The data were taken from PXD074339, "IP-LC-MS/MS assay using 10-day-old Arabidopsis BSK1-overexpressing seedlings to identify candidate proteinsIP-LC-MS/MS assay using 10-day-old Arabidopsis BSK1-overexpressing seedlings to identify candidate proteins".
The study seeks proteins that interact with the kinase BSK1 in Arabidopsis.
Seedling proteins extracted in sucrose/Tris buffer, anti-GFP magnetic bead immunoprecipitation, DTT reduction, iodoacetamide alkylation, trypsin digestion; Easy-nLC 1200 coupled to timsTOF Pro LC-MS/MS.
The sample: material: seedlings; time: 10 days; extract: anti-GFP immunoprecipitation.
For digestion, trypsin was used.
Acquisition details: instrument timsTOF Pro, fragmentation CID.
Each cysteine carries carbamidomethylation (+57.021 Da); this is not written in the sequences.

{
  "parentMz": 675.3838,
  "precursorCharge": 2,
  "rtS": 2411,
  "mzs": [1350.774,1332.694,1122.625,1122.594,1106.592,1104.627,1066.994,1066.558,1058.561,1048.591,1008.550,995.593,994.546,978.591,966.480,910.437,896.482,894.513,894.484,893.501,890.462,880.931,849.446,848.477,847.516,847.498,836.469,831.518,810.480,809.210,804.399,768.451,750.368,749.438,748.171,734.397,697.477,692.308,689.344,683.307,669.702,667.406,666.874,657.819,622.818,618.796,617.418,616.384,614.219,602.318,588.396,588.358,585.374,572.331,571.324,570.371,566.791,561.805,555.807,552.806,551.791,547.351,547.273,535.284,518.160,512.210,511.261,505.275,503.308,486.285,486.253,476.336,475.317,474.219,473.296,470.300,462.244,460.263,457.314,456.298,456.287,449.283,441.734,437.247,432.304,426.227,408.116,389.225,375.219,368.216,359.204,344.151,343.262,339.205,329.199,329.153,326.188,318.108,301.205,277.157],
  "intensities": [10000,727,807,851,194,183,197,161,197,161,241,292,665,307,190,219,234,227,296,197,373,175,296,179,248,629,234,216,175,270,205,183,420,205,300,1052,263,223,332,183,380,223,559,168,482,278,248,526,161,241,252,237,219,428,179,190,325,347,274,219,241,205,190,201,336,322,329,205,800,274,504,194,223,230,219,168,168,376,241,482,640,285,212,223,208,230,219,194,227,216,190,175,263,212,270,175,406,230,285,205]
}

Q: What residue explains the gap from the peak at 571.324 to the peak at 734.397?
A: The residue mass of tyrosine (Y) is 163.063, which matches the gap of 163.073.

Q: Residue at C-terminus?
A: Arginine, written R.

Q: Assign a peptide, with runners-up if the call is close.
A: KVQFIYDLPAR, almost certain, 99%

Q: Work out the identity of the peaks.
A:
277.157 → y5-H2O^2
326.188 → y3-NH3
339.205 → b3-NH3
456.298 → y4
486.285 → b4-NH3
503.308 → b4
552.806 → b9^2
561.805 → y9^2
571.324 → y5
588.396 → a5
602.318 → y10-H2O^2
616.384 → b5
666.874 → p-NH3^2
734.397 → y6
894.484 → b7
994.546 → y8
1104.627 → b9
1122.594 → y9

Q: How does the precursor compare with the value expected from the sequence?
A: The computed m/z is 675.3824; the error is therefore +2.0 ppm.